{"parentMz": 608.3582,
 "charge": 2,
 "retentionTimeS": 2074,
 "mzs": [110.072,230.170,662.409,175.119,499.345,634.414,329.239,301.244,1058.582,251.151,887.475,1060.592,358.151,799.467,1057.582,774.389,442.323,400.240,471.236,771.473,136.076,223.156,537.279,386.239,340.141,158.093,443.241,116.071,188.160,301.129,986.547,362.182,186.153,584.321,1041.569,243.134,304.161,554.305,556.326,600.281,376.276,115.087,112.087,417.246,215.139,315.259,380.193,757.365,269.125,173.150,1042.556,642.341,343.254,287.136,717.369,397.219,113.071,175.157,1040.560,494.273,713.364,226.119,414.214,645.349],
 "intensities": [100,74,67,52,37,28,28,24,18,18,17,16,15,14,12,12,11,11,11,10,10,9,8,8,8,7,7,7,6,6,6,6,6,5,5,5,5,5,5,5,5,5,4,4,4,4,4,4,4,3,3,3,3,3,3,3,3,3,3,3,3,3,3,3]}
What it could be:
#1 (+229.16)-VIGYHLER: secure, 99%
Mods: a TMT 6/10/11-plex tag on the N-terminus
Elemental formula: C53[13C]4H91N14[15N]O14
Precursor error: +3.6 ppm
Intensity explained: 79%
Cleavages seen: 7 of 7
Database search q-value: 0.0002
Precursor neutral mass: 1214.702 Da
Order not shown by the fragments: none
Interpreted peaks: 110.07 = immonium H, 112.09 = immonium R-17, 136.08 = immonium Y, 158.09 = y1-17, 175.12 = y1, 215.14 = LE-28 internal, 223.16 = HL-28 internal, 230.17 = whole tag, 243.13 = LE internal, 251.15 = HL internal, 287.14 = y2-17, 301.13 = YH internal, 301.24 = a1, 304.16 = y2, 329.24 = b1, 358.15 = GYH internal, 362.18 = HLE-18 internal, 380.19 = HLE internal, 400.24 = b5^2, 414.21 = YHL internal, 417.25 = y3, 442.32 = b2, 471.24 = IGYH internal, 499.35 = b3, 537.28 = y4-17, 554.31 = y4, 634.41 = a4, 662.41 = b4, 717.37 = y5, 757.37 = y6-17, 771.47 = a5, 774.39 = y6, 799.47 = b5, 887.48 = y7

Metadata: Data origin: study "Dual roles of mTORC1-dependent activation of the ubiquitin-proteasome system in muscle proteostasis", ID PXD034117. Species of origin: Mus musculus. Enzyme used for proteolysis: trypsin. Spectra were acquired on Q Exactive HF.